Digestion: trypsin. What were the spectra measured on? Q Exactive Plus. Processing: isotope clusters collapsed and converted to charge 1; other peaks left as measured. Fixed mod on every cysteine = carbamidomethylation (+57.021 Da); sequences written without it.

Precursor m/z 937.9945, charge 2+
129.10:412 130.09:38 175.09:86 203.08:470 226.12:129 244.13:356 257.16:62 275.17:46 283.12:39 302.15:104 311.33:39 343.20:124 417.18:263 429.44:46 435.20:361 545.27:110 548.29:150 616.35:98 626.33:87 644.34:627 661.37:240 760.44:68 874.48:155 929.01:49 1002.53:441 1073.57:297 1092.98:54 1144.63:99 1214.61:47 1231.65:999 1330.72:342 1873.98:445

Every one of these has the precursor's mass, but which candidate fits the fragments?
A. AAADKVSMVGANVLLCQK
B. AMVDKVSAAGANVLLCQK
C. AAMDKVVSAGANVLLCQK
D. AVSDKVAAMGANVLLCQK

Pick B, AMVDKVSAAGANVLLCQK.

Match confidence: secure
Peak identities: y1-H2O (129.10) | y1-NH3 (130.09) | a2 (175.09) | b2 (203.08) | int. DK (244.13) | y2-H2O (257.16) | y2 (275.17) | b3 (302.15) | int. VDK (343.20) | b4 (417.18) | y3 (435.20) | b5 (545.27) | y4 (548.29) | a6 (616.35) | b6-H2O (626.33) | b6 (644.34) | y5 (661.37) | y6 (760.44) | y7 (874.48) | y9 (1002.53) | y10 (1073.57) | b13 (1214.61) | y12 (1231.65) | y13 (1330.72)